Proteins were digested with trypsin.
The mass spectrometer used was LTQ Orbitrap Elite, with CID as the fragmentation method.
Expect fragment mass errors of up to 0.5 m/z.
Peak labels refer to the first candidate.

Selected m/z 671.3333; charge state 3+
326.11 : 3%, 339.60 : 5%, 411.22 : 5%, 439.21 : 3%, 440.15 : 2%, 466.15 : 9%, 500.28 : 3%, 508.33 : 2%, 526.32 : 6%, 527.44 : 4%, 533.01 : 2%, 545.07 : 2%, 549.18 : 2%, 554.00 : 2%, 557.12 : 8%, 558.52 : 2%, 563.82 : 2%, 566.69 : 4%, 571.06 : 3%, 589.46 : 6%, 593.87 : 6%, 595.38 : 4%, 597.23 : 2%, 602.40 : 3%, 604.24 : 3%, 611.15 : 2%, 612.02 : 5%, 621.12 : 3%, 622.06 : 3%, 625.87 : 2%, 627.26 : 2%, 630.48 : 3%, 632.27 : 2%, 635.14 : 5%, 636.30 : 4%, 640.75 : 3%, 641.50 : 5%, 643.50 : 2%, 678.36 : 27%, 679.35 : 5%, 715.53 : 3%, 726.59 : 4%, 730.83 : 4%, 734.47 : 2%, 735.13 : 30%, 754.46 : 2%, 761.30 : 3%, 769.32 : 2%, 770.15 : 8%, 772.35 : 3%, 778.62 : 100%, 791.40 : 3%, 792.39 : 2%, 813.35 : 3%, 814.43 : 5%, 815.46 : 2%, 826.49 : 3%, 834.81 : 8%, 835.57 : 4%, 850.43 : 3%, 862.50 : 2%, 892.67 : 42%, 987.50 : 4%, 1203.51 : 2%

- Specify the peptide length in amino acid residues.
  Residue count: 18.

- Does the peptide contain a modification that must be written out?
  Negative.

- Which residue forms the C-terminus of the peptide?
  Arginine, R.

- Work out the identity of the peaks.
  466.15,y4
678.36,y6
791.40,y7
862.50,y8
500.28,y9++
735.13,y13++
778.62,y14++
834.81,y15++
892.67,y16++
772.35,b7
326.11,b3-H2O
439.21,b4-H2O
679.35,y6 iso1
792.39,y7 iso1

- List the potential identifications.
  EVDLSNNQIHALPDSFGR
Posterior probability: 0.99